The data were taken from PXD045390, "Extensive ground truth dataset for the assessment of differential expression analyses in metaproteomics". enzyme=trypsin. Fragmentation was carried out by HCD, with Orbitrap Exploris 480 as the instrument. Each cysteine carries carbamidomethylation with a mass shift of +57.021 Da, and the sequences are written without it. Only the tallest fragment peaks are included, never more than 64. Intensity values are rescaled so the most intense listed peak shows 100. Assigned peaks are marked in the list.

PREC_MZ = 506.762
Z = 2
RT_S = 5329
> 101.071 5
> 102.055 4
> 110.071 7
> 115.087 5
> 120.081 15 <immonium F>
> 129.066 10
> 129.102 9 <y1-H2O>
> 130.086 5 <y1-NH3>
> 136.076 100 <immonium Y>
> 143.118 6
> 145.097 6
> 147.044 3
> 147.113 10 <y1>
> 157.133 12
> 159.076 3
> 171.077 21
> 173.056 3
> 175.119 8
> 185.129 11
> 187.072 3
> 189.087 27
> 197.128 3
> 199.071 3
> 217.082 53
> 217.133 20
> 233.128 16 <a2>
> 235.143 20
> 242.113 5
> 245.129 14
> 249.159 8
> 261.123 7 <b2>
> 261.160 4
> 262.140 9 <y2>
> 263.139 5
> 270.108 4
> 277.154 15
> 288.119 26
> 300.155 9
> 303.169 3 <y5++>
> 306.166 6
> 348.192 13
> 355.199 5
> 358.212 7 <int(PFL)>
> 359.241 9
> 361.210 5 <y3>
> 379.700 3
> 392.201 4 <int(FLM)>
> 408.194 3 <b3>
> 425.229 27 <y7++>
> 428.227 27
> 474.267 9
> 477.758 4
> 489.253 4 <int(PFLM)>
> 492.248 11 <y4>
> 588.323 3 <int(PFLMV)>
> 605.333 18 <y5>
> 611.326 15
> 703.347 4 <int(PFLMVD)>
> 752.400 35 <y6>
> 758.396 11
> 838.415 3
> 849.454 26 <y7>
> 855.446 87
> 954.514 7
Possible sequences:
#1 YPFLMVDK (99%)
Chemical formula: C49H73N9O12S
Calculated mass: 1011.5099 Da
Intensity explained: 38%
Bonds covered: 7 of 7